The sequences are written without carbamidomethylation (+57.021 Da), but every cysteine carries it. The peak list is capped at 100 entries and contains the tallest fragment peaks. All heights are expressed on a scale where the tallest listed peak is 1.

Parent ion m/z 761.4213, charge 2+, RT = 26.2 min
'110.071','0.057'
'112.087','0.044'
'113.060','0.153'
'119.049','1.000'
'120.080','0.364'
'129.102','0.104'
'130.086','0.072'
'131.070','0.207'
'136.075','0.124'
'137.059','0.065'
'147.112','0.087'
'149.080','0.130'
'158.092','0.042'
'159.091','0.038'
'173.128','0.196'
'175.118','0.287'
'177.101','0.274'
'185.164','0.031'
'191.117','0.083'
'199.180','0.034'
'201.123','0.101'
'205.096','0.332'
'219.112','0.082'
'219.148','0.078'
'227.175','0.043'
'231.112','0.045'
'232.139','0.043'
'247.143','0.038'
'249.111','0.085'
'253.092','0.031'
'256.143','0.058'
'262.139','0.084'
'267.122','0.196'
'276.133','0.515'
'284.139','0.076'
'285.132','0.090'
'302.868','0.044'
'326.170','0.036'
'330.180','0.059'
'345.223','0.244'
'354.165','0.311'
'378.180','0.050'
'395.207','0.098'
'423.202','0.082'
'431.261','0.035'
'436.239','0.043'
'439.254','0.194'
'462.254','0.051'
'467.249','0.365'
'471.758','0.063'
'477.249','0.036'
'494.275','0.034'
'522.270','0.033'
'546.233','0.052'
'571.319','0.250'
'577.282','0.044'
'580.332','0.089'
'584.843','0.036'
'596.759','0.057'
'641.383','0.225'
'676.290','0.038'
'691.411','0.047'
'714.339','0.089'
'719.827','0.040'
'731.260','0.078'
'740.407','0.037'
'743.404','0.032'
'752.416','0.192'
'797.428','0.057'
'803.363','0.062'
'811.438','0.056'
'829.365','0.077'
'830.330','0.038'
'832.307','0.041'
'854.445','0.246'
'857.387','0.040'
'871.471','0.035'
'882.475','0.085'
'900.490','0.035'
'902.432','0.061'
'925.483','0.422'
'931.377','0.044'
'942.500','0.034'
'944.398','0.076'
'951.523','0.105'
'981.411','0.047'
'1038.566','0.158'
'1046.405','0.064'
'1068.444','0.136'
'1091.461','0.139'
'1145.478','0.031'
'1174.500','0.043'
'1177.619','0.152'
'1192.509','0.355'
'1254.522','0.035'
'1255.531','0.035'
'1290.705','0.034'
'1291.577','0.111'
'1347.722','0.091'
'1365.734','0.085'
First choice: (pyro)-QELLLAGSRPELGR - 99%
Formula: C66H112N20O21 | Theoretical neutral mass: 1520.8311 Da | Matched intensity: 33% | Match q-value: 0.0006 | Protein: Laforin (Epm2a, Q9WUA5) | Location: 18-31 | Organism: Mus musculus | Observed mass: 1520.828 Da | Residues the ladder does not order: Q1-E2, G7-R9, P10-E11
Fragment matches: {"immonium R-NH3": 112.09, "y1-NH3": 158.09, "y1": 175.12, "y2": 232.14, "a3": 326.17, "y3": 345.22, "b3": 354.17, "y8++": 436.24, "a4": 439.25, "b4": 467.25, "y9++": 471.76, "y5": 571.32, "b5": 580.33, "y11++": 584.84, "y12++": 641.38, "precursor-H2O++": 752.42, "y7-NH3": 797.43, "y8-NH3": 854.45, "y8": 871.47, "y9-NH3": 925.48, "y9": 942.50, "b9": 951.52, "y10-NH3": 1038.57, "b11": 1177.62, "b12": 1290.71, "b13": 1347.72}

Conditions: The sample comes from Mus musculus. Conditions of this sample: genotype: wild type; treatment: anti-MCCA antibody pull-down. The protease used was trypsin. MS2 spectra: HCD, acquired on Q Exactive.